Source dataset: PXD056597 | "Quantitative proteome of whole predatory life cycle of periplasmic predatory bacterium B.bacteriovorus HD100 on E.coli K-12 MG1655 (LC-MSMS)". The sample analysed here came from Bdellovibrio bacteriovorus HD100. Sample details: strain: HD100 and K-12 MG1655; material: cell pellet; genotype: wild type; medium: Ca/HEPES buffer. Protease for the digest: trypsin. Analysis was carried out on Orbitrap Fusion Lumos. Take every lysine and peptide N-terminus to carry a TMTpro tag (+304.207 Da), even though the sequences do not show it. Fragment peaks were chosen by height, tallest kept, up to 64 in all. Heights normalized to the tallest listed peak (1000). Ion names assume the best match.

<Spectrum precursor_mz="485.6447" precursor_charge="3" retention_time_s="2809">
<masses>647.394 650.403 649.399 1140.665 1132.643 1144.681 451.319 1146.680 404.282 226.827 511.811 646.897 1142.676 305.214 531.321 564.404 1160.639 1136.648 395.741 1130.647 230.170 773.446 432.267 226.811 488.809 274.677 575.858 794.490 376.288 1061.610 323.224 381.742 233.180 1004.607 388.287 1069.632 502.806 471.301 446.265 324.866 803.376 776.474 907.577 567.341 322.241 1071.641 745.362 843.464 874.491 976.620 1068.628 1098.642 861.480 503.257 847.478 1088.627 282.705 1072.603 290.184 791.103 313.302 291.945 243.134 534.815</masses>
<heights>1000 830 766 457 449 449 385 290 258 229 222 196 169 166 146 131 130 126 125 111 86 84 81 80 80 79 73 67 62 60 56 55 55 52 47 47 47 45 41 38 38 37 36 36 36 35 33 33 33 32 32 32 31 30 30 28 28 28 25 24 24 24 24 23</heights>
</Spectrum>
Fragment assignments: 451.319 y(1) +K, 564.404 y(2) +L, 282.705 y(2)^2, 794.490 y(4) +ET, 907.577 y(5) +I, 274.677 b(2)^2 +SR, 395.741 b(4)^2 +IE, 446.265 b(5)^2 +T, 1004.607 b(6) +L, 502.806 b(6)^2, 531.321 b(2)-17, 773.446 b(4)-17, 874.491 b(5)-17, 305.214 cleaved tag
Potential peptides:
1. SRIETLK: very likely, 95%
Modified residues: only the fixed ones
Formula: C52[13C]14H117N13[15N]4O18
Precursor mass error: +0.6 ppm
Share of listed intensity explained: 17%
Bonds covered: 5 of 6
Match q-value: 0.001
Source protein: ABC-type antimicrobial peptide transporter, permease component (Bd1112, Q6MNW8)
Position in protein: 250-256
Species: Bdellovibrio bacteriovorus
Neutral mass: 1453.912 Da